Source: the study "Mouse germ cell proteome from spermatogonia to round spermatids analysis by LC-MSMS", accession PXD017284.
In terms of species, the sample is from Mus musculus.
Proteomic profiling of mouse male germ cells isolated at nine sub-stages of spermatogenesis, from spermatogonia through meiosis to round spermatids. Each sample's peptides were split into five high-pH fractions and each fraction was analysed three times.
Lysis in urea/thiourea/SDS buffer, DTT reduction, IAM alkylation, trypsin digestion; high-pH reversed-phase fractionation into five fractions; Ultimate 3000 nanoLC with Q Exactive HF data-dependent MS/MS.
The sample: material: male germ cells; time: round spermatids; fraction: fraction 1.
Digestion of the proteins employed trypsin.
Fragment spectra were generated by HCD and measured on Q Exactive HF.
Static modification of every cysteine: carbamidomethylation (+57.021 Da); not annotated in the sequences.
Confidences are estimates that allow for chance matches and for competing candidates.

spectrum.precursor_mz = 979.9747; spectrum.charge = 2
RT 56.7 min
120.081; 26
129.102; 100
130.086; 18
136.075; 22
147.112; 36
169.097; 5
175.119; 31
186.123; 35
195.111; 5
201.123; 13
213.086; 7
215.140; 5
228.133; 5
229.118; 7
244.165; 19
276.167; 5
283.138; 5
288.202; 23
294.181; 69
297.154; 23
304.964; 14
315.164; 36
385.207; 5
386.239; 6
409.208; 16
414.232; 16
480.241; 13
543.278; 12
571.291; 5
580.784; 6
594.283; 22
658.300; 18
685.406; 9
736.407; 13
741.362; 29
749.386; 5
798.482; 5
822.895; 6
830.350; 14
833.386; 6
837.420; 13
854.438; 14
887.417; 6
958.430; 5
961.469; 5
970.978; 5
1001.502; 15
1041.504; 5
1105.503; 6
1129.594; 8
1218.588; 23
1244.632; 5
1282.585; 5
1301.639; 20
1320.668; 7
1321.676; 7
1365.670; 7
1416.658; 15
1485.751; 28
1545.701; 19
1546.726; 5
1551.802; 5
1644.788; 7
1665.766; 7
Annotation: 147.112: y1 | 294.181: y2 | 409.208: y3 | 480.241: y4 | 594.283: y5 | 741.362: y6 | 854.438: y7 | 1001.502: y8 | 1129.594: y9 | 1244.632: y10 | 1301.639: y11 | 1416.658: y12 | 1545.701: y13 | 1644.788: y14 | 822.895: y14^2 | 887.417: y15^2 | 186.123: b2 | 315.164: b3 | 414.232: b4 | 543.278: b5 | 658.300: b6 | 830.350: b8 | 958.430: b9 | 1105.503: b10 | 1218.588: b11 | 1365.670: b12 | 1665.766: b15 | 833.386: b15^2 | 129.102: y1-18 | 130.086: y1-17 | 276.167: y2-18 | 837.420: y7-17 | 169.097: b2-17 | 297.154: b3-18 | 386.239: a4 | 970.978: parent-18^2 | 201.123: int EV-28 | 229.118: int EV | 120.081: immonium F
Likeliest peptide: GKEVEDGDKFIFNADFK
Reliability: confident, 99%
Other contenders: none found
Chemical formula: C89H131N21O29
Monoisotopic mass: 1957.9422 Da
Species: Mus musculus
Residues whose order the peaks leave open: G1-K2